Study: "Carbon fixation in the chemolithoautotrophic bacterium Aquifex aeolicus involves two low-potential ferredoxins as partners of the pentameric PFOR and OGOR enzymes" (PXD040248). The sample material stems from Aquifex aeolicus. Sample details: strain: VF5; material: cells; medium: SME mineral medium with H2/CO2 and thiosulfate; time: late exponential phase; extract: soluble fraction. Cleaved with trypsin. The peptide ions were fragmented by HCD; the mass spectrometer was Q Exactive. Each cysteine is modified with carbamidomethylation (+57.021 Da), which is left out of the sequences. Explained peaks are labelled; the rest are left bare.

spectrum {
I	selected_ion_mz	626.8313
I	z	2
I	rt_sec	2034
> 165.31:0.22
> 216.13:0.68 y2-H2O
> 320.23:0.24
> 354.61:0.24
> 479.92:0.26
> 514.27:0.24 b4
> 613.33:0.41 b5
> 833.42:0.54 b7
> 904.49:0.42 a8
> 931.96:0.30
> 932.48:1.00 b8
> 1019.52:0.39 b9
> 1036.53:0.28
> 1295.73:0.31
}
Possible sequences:
#1 RVEEVYGVSKS (0.99)
PTMs: none
Calculated mass: 1251.6459 Da
Precursor mass error: +1.7 ppm
Explained intensity: 67%
Cleavages seen: 5 of 10
Species: Aquifex aeolicus
Measured neutral mass: 1251.648 Da